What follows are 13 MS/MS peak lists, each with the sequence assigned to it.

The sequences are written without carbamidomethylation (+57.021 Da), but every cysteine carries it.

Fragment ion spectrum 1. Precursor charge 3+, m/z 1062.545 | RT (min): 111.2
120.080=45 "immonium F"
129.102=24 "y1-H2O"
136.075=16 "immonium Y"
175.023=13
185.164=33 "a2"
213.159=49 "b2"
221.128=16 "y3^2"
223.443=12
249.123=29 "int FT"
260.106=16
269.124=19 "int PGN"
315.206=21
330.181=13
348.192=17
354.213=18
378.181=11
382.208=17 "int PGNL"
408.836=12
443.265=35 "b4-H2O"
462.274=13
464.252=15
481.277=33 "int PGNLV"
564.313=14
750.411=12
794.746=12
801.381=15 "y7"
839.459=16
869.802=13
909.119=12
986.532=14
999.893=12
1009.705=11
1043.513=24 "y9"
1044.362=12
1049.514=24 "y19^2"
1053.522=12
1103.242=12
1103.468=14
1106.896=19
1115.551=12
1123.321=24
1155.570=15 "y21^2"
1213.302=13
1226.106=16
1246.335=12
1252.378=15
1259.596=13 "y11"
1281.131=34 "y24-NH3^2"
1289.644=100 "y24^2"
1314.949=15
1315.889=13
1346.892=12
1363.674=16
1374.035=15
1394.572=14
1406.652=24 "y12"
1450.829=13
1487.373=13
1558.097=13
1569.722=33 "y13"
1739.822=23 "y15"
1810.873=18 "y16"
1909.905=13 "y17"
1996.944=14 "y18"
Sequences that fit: {"VLFTFPGNLVTSVAGIYFTDNKGDTSFFK": "very strong"}
Calculated monoisotopic mass: 3184.6121 Da
Explained intensity: 54%
Observed mass: 3184.613 Da
Order taken from the database: V1-L2, F3-F5, P6-N8, L9-V10, G15-I16, T19-D20, N21-K22, G23-S26, F27-K29

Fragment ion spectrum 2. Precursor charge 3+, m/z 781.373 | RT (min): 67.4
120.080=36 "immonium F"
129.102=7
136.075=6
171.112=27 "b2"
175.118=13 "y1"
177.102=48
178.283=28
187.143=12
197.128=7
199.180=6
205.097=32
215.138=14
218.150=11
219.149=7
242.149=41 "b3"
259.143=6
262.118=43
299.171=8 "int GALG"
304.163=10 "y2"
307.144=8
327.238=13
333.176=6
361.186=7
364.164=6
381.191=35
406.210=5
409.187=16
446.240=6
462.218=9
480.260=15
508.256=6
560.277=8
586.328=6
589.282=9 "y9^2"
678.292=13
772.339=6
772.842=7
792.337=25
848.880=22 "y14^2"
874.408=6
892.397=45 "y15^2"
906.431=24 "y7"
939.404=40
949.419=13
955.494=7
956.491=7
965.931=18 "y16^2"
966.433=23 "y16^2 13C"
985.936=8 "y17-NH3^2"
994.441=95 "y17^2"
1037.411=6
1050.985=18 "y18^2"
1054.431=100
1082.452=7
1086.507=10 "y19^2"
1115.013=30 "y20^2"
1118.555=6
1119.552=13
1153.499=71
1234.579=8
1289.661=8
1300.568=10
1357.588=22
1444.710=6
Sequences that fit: {"IGALGFSGAFEDRDPTQFEER": "very strong"}
Calculated monoisotopic mass: 2341.0975 Da
Explained intensity: 37%
Observed mass: 2341.097 Da
Order taken from the database: G8-D12, R13-D14, P15-E19

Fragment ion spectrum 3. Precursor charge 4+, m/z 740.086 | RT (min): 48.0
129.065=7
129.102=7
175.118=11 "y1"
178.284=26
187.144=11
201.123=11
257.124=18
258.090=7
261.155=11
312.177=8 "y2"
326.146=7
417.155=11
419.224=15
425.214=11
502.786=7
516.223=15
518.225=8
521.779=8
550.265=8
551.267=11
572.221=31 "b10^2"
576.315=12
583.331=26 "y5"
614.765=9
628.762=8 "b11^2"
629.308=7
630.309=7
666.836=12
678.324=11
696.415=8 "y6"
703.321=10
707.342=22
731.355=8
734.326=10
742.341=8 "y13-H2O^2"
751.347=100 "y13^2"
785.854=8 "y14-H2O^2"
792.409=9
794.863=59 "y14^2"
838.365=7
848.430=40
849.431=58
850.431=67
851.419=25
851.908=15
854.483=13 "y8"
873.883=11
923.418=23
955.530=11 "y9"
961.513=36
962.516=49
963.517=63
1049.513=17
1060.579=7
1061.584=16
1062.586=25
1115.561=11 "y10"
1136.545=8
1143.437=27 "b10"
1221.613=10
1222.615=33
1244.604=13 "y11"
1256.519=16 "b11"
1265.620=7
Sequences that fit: {"ICHEGSSQEDLLSPCECTGTLGTIHR": "strong"}
Calculated monoisotopic mass: 2956.3113 Da
Explained intensity: 30%
Observed mass: 2956.315 Da
Order taken from the database: I1-D10, P14-C15, G19-T20, G22-I24

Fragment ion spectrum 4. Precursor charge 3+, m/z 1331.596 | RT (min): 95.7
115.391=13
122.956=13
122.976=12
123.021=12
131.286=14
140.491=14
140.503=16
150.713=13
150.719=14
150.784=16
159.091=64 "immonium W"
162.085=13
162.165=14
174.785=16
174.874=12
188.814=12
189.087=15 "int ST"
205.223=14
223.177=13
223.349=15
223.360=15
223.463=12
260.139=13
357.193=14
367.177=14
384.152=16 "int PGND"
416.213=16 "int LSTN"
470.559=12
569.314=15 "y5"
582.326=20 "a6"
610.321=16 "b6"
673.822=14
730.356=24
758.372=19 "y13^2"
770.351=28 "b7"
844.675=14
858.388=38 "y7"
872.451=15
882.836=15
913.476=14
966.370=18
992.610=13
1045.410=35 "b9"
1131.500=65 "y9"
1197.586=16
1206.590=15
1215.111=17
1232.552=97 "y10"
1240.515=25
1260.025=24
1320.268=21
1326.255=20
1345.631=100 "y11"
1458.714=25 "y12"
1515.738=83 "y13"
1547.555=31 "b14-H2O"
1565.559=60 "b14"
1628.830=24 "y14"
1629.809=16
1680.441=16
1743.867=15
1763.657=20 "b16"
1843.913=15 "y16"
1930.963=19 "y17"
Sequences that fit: {"LPGNDICCDCGSSEPTWLSTNLGILTCIECSGIHR": "strong"}
Calculated monoisotopic mass: 3991.7631 Da
Explained intensity: 56%
Observed mass: 3991.766 Da
Order taken from the database: L1-I6, C8-D9, C10-E14, P15-T16, W17-L18, T20-N21, C27-I28, E29-C30, S31-R35

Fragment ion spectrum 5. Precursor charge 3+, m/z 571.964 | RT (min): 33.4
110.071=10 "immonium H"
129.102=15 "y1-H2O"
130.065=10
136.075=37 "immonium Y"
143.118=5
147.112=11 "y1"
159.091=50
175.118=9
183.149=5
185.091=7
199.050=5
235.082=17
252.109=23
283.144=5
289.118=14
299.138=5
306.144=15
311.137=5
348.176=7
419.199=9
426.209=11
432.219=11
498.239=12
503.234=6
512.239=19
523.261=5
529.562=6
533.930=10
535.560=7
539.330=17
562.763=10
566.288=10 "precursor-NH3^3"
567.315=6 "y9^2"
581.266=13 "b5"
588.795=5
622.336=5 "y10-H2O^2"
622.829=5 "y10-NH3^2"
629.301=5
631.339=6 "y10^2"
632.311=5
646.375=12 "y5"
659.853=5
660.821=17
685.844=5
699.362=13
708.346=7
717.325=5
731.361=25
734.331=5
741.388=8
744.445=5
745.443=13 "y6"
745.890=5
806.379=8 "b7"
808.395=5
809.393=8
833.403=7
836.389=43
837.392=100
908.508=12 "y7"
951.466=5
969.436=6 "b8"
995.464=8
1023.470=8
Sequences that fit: {"DSLHQPQYVEKLEK": "strong"}
Calculated monoisotopic mass: 1712.8733 Da
Explained intensity: 22%
Observed mass: 1712.870 Da
Order taken from the database: D1-H4, P6-Q7, E10-E13

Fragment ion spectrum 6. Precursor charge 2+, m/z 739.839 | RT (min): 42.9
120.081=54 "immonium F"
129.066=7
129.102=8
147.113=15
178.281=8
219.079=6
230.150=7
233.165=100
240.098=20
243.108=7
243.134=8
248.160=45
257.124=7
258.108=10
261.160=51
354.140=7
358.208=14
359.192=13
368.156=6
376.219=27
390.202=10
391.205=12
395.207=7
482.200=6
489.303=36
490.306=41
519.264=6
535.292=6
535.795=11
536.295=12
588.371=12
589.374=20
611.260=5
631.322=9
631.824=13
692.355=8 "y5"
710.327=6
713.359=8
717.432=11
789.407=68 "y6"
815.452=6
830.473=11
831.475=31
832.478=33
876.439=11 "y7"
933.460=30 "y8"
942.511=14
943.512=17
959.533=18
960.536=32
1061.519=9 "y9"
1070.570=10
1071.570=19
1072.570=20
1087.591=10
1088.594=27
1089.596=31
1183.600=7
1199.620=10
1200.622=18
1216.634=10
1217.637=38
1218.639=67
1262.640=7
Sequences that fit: {"ASSGDQGSPPCFLR": "strong"}
Calculated monoisotopic mass: 1477.6620 Da
Explained intensity: 15%
Observed mass: 1477.663 Da
Order taken from the database: A1-D5, P10-R14

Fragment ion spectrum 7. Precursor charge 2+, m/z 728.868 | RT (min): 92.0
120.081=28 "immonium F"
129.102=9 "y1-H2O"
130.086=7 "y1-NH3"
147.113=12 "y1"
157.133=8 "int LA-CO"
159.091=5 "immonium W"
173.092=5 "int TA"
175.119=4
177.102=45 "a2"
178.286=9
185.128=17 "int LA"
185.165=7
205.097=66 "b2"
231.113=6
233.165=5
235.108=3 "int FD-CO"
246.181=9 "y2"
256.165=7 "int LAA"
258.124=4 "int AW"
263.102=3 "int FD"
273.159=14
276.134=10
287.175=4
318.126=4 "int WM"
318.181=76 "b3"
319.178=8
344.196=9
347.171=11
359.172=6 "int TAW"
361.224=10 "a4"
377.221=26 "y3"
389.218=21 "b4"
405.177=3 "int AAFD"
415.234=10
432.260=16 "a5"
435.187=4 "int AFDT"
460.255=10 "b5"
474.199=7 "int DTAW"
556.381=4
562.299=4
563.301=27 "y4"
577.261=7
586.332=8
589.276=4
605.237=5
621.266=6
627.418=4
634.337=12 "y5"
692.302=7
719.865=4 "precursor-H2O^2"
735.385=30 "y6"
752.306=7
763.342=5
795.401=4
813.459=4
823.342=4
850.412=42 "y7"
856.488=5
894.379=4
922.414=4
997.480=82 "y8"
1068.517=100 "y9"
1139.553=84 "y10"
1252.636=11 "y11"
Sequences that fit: {"GFLAAFDTAWMVK": "very strong"}
Calculated monoisotopic mass: 1455.7221 Da
Explained intensity: 82%
Observed mass: 1455.721 Da
Order taken from the database: G1-F2

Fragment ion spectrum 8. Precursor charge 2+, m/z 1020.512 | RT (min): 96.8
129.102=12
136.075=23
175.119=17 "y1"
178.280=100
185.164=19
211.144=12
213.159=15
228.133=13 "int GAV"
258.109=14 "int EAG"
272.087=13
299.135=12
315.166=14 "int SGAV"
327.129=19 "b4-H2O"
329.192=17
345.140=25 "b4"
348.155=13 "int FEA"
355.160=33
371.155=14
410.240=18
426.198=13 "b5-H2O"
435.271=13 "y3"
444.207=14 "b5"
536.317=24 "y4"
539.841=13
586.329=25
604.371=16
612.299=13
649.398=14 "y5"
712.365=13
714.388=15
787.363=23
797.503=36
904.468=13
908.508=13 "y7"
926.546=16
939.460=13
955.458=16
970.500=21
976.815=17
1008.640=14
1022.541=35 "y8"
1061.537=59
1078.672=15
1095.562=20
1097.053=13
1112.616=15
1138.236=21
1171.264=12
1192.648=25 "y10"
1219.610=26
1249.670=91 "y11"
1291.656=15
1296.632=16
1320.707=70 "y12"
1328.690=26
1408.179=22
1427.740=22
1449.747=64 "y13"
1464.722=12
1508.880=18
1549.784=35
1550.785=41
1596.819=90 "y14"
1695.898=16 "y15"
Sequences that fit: {"ESGAVFEAGGLNCVLTFIR": "very strong"}
Calculated monoisotopic mass: 2039.0146 Da
Explained intensity: 39%
Observed mass: 2039.009 Da
Order taken from the database: E1-A4, G10-L11, C13-V14, F17-I18

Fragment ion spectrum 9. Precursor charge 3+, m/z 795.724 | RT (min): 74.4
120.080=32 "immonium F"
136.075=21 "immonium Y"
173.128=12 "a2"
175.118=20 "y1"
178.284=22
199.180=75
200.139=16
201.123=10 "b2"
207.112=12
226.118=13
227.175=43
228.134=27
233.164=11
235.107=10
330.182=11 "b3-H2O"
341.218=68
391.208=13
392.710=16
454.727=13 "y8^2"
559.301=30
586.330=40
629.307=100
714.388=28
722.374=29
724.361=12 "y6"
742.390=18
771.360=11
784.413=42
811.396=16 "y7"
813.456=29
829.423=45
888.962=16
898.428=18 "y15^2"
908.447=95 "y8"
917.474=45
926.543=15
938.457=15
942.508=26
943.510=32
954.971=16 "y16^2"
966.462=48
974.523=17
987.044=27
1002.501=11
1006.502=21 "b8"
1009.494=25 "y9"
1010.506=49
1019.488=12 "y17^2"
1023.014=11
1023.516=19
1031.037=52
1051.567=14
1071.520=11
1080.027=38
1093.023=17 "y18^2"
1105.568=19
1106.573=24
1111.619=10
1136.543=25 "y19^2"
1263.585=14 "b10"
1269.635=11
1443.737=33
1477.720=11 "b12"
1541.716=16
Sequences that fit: {"ISFELMREPCITPSGITYDR": "very strong"}
Calculated monoisotopic mass: 2384.1505 Da
Explained intensity: 24%
Observed mass: 2384.150 Da
Order taken from the database: M6-E8, P9-C10, G15-D19

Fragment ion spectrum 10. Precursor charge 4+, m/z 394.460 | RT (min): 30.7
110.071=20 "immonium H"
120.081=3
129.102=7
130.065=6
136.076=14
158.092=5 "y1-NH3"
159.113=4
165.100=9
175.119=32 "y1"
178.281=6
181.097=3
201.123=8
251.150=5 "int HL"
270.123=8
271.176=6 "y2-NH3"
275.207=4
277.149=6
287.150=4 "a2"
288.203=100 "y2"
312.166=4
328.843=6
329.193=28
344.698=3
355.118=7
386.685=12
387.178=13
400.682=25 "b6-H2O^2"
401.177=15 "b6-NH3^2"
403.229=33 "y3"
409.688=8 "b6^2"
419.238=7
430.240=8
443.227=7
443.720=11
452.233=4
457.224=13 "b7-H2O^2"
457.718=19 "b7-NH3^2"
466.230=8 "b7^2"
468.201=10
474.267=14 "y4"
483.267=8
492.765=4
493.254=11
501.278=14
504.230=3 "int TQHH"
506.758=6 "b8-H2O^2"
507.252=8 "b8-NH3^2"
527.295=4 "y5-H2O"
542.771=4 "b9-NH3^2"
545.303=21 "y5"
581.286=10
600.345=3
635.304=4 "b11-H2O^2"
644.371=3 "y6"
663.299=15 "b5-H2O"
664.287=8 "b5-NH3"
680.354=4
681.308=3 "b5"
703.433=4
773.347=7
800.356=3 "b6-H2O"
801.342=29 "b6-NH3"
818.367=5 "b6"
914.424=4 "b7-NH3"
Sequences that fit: {"QWTQHHLVAADIR": "very strong"}
Calculated monoisotopic mass: 1573.8114 Da
Explained intensity: 62%
Observed mass: 1573.811 Da
Order taken from the database: Q1-H5

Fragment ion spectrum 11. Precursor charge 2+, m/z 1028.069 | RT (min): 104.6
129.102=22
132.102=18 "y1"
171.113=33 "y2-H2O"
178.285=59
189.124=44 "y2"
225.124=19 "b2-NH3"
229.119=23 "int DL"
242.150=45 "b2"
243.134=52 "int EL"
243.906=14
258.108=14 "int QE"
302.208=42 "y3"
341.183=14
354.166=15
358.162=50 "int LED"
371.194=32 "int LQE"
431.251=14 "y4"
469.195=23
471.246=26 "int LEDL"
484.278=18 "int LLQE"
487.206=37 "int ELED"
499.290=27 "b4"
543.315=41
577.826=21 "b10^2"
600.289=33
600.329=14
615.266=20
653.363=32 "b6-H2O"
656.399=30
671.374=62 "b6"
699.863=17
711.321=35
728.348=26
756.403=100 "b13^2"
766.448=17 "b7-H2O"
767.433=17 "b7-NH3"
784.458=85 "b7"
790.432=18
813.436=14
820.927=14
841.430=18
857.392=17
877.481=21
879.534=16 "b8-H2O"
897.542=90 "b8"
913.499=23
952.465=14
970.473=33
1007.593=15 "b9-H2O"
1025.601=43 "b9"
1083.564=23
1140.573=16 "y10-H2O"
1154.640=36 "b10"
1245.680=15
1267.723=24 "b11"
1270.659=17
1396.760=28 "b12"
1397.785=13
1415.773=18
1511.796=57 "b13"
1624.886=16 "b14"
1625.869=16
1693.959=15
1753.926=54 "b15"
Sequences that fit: {"IQKETALLQELEDLELGI": "very strong"}
Calculated monoisotopic mass: 2054.1147 Da
Explained intensity: 65%
Observed mass: 2054.123 Da
Order taken from the database: I1-Q2, K3-E4, T5-A6

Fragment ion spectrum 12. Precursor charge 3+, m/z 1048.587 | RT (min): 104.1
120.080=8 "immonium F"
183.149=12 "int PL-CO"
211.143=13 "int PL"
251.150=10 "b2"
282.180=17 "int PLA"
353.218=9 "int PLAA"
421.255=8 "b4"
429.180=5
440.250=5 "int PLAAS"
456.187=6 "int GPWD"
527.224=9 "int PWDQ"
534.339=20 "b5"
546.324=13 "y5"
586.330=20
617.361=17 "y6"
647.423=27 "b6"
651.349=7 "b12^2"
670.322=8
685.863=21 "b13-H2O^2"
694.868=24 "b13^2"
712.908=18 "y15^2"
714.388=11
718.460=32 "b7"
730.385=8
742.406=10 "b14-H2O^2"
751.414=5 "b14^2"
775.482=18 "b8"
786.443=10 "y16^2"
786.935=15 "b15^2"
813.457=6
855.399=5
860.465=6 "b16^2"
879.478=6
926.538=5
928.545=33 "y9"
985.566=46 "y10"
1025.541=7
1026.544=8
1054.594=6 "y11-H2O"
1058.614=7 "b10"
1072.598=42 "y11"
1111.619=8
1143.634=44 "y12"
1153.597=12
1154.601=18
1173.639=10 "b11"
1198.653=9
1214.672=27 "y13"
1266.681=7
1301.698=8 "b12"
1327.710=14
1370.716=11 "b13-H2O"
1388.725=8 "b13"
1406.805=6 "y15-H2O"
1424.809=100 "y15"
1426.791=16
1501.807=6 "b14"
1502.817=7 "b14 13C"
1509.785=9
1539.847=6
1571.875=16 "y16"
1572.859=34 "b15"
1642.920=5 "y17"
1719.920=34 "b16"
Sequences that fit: {"HLVALLAGPWDQSLAFPLAASGPTLAGQTLK": "strong"}
Calculated monoisotopic mass: 3142.7179 Da
Explained intensity: 81%
Observed mass: 3142.739 Da
Order taken from the database: H1-L2, V3-A4, P9-W10, P17-L18, P23-L25, G27-K31

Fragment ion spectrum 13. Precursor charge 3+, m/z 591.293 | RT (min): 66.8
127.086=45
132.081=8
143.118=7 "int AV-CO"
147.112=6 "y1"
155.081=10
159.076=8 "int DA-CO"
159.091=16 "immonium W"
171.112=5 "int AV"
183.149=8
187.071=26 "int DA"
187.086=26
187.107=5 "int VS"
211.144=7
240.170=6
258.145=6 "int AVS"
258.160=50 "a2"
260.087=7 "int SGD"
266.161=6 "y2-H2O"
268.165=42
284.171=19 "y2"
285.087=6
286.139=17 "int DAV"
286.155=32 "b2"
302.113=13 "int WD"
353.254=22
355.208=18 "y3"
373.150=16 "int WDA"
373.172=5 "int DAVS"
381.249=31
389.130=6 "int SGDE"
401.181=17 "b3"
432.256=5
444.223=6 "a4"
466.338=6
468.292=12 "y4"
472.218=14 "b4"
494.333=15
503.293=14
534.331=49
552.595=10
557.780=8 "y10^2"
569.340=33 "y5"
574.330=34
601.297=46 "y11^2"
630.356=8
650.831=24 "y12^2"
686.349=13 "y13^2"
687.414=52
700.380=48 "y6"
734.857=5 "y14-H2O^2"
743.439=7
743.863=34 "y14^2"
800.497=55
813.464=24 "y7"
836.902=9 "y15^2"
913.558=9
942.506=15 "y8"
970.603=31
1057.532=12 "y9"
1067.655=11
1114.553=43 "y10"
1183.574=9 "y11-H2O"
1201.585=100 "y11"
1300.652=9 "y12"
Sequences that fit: {"VWDAVSGDELMTLAHK": "very strong"}
Calculated monoisotopic mass: 1770.8611 Da
Explained intensity: 59%
Observed mass: 1770.857 Da
Order taken from the database: none

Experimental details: Taxonomy: Homo sapiens. The sample: strain: U2OS; material: cells; genotype: overexpression of TMEM55B-GFP; extract: GFP immunoprecipitation, gel bands. For digestion, trypsin was used. Run on Orbitrap Fusion Lumos, fragmented with HCD.